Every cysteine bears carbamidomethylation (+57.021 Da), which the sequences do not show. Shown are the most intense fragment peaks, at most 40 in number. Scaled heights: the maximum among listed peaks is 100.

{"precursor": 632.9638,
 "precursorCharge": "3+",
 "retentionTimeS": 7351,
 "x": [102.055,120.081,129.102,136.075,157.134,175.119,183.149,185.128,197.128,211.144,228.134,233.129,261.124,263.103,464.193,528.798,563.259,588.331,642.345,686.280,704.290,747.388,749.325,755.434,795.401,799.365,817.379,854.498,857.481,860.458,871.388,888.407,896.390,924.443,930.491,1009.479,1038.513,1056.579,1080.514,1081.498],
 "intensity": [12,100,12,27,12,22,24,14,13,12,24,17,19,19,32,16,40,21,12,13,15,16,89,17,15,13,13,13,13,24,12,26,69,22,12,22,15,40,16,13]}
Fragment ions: y1 at 175.119; y3 at 464.193; y4 at 563.259; y6 at 749.325; y7 at 896.390; y8 at 1009.479; y9 at 1080.514; b6 at 704.290; b7 at 817.379; b8 at 888.407; b6-H2O at 686.280; b7-H2O at 799.365; b8-NH3 at 871.388; a1 at 102.055; internal-LA-CO at 157.134; internal-LA at 185.128; internal-PY-CO at 233.129; internal-PY at 261.124; internal-FD at 263.103; imm(F) at 120.081; imm(Y) at 136.075
Interpretation: EAENPYLALFDAVCER (prob. 99%)
Modifications: only the fixed ones; Monoisotopic mass: 1895.8724 Da; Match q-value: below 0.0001; Taxon: Rhizobium johnstonii; Observed mass: 1895.870 Da; Residues the ladder does not order: E1-Y6, D11-A12, C14-E15

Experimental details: A ground-truth metaproteomics dataset built to benchmark statistical methods for differential protein abundance. Six microbes were grown in biological quadruplicate under one or two conditions (temperature, light, medium, or closely related strains) and their peptides were mixed at defined ratios into three background matrices (mouse feces, sterile corn root, gnotobiotic mouse feces), giving 13 mixes of different complexity in quadruplicate; pure cultures were also measured. Digested with trypsin. Spectra were acquired by HCD fragmentation; the instrument was Orbitrap Exploris 480.